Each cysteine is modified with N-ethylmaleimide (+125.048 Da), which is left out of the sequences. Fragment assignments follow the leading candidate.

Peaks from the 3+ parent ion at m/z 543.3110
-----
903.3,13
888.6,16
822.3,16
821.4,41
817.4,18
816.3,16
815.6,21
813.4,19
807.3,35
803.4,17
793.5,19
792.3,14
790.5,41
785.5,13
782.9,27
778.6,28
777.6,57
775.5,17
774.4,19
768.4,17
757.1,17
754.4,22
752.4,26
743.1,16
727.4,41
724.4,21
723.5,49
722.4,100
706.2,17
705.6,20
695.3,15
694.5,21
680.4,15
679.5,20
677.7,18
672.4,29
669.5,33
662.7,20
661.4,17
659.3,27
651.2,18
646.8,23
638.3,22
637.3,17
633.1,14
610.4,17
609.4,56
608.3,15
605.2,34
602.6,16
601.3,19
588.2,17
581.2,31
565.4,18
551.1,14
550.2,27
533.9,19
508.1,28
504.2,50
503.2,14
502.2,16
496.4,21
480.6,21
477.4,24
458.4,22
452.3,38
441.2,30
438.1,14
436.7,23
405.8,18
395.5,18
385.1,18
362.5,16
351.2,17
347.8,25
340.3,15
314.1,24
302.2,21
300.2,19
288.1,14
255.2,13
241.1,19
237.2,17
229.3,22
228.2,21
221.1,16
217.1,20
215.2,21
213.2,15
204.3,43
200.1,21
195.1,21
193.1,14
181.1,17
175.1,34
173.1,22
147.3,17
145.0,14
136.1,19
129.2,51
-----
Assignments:
204.3 y2 +GK
351.2 y3 +F
452.3 y4 +T
807.3 y7 +QNI
672.4 y12++
441.2 b3 +[+42.0106]-LER
609.4 b5 +PA
722.4 b6 +I
821.4 b7 +V
129.2 y1-H2O
610.4 b5 iso1
723.5 b6 iso1
822.3 b7 iso1
Peptide call: [+42.0106]-LERPAIVQNITFGK [probable]
Formula: C74H122N20O21; Theoretical neutral mass: 1626.9093 Da; Precursor error: +1.1 ppm; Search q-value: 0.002; Observed mass: 1626.911 Da; Residues whose order the peaks leave open: L1-E2, P4-A5, Q8-I10, G13-K14

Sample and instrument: Species in the dataset: Homo sapiens and Mus musculus. The study asks whether disrupting selenocysteine metabolism upstream of GPX4 drives oxidative cell death, measuring protein S-cysteinylation. PSTK-knockout human HT-1080 cells and Txnrd1-knockout mouse Pfa1 cells were treated with or without buthionine sulfoximine to deplete glutathione, in the presence of liproxstatin-1, and cysteinylated, NEM-capped and unmodified cysteines were quantified in the same run. Recorded for this sample: extract: in-gel tryptic digest. Proteins were cut into peptides with trypsin. For these measurements the instrument was Orbitrap Fusion Lumos and fragmentation was done by HCD. Low-resolution MS/MS; allow 0.5 m/z on fragment masses.